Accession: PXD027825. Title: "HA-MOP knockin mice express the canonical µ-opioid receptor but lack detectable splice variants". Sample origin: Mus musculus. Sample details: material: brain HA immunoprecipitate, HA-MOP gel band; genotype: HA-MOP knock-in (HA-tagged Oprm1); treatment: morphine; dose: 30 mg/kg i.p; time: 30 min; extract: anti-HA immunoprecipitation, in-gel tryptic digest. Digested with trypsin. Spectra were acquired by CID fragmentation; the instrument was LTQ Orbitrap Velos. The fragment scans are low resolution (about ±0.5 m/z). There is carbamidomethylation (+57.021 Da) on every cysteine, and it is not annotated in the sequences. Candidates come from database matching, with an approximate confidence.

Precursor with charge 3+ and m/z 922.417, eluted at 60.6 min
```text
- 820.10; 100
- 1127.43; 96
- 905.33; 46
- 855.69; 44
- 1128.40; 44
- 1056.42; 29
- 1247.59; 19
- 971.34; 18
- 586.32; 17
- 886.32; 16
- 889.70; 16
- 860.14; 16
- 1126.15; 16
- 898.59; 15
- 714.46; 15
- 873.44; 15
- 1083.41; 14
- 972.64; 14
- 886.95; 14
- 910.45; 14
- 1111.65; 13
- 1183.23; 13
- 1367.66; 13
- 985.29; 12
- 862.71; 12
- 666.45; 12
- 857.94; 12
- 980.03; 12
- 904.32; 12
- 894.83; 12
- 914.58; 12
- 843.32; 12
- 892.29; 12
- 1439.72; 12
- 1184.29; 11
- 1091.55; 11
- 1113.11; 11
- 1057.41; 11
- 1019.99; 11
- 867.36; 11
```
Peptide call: DEAAAAAGGE(me)GAAAPGEQAGGAGAEGAAGGEPR [speculative]; DE(me)AAAAAGGEGAAAPGEQAGGAGAEGAAGGEPR [speculative]
Positional isomers that this scan does not fully resolve.
Assigned peaks for the leading candidate: 586.32 [y6]; 843.32 [y9]; 971.34 [y11]; 820.10 [y19²⁺]; 855.69 [y20²⁺]; 1083.41 [y26²⁺]; 985.29 [b12]; 1056.42 [b13]; 1127.43 [b14]; 862.71 [b21²⁺]; 1126.15 [b28²⁺]; 1183.23 [b30²⁺]; 1247.59 [b31²⁺]; 886.32 [a11]; 714.46 [y8 or b9]; 914.58 [y10 or b11]; 1057.41 [b13 isotope]; 1128.40 [b14 isotope]